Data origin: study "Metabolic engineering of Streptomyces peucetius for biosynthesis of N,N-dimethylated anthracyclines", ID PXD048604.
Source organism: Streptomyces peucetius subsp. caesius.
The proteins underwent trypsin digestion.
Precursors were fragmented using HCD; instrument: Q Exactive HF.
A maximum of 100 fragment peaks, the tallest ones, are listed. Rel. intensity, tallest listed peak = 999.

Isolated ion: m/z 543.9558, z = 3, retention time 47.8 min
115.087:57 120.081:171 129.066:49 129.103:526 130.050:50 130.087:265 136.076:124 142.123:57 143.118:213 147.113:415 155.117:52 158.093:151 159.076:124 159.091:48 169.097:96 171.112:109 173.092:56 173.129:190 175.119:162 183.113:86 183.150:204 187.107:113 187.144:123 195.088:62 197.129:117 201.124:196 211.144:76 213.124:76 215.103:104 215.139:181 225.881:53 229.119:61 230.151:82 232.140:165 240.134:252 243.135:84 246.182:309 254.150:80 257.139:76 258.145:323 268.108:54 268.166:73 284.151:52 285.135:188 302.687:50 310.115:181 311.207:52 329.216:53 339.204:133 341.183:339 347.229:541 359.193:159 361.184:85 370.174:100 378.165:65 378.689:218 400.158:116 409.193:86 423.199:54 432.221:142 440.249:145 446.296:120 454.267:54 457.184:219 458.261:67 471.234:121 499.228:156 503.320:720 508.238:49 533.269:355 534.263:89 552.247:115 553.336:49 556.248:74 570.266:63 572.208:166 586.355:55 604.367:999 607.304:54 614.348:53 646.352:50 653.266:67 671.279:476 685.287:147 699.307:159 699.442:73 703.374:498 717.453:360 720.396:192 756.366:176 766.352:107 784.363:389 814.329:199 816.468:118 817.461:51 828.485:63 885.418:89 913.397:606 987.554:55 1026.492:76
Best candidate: VDFHGDLELTGVTVK, probability 0.99
Chemical formula: C73H116N18O24
Calculated mass: 1628.8410 Da
Mass error: +2.8 ppm
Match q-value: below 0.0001
Protein match: ABC transporter substrate-binding protein (OGH68_23870, A0ABY6IDD0)
Species: Streptomyces peucetius
Measured neutral mass: 1628.846 Da
Stretches of unproven order: V1-D2, F3-H4
Peak identities:
| m/z | ion |
|---|---|
| 604.367 | y6 |
| 503.320 | y5 |
| 913.397 | b8 |
| 347.229 | y3 |
| 129.103 | y1-H2O |
| 671.279 | b6 |
| 147.113 | y1 |
| 784.363 | b7 |
| 717.453 | y7 |
| 258.145 | internal TGV |
| 246.182 | y2 |
| 130.087 | y1-NH3 |
| 240.134 | internal TGV-H2O |
| 457.184 | internal DFHG |
| 201.124 | internal VT |
| 173.129 | internal VT-CO |
| 285.135 | internal FH |
| 310.115 | internal HGD |
| 215.139 | y4-NH3 2+ |
| 756.366 | a7 |
| 120.081 | immonium F |
| 359.193 | internal TGVT |
| 499.228 | b4 |
| 159.076 | internal TG |
| 471.234 | a4 |
| 446.296 | y4 |
| 187.107 | a2 |
| 766.352 | b7-H2O |
| 215.103 | b2 |
| 183.113 | internal VT-H2O |
| 243.135 | internal LE |
| 257.139 | internal FH-CO |
| 1026.492 | b9 |
| 556.248 | b5 |
| 699.442 | y7-H2O |
| 653.266 | b6-H2O |
| 828.485 | y8-H2O |
| 195.088 | internal HG |
| 229.119 | internal DL |
| 586.355 | y6-H2O |
| 423.199 | internal HGDL |
| 329.216 | y3-H2O |
| 302.687 | y6 2+ |